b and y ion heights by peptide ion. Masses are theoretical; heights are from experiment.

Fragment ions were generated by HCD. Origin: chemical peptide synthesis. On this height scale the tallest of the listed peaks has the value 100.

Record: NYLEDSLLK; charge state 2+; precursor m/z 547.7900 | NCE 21
    147.113   4 (y1)
    260.197   2 (y2)
    278.114   48 (b2)
    391.198   19 (b3)
    409.237   2 (y7++)
    460.313   2 (y4)
    490.769   11 (y8++)
    520.240   2 (b4)
    575.340   9 (y5)
    704.383   43 (y6)
    817.467   100 (y7)
    980.530   3 (y8)

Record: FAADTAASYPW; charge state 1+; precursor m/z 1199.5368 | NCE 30
    205.097   7 (y1)
    219.113   20 (b2)
    290.150   16 (b3)
    302.150   100 (y2)
    405.177   38 (b4)
    465.213   20 (y3)
    506.225   17 (b5)
    552.245   5 (y4)
    577.262   25 (b6)
    623.282   4 (y5)
    648.299   12 (b7)
    694.320   5 (y6)
    735.331   11 (b8)
    898.394   4 (b9)

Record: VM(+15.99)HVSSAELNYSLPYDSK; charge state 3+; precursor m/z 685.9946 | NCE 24
    147.113   3 (y1)
    234.145   9 (y2)
    247.111   2 (b2)
    305.148   7 (y5++)
    349.172   5 (y3)
    361.690   3 (y6++)
    364.673   1 (b7++)
    384.170   2 (b3)
    429.195   16 (b8++)
    483.238   6 (b4)
    485.737   15 (b9++)
    486.737   7 (y8++)
    512.235   4 (y4)
    542.758   24 (b10++)
    543.759   4 (y9++)
    570.270   4 (b5)
    600.301   2 (y10++)
    609.288   100 (y5)
    624.290   19 (b11++)
    657.302   2 (b6)
    667.806   6 (b12++)
    722.372   32 (y6)
    728.340   7 (b7)
    809.404   72 (y7)
    857.382   43 (b8)
    905.436   1 (y16++)
    970.466   17 (b9)
    972.467   33 (y8)
    1084.509   18 (b10)
    1086.510   24 (y9)
    1199.594   2 (y10)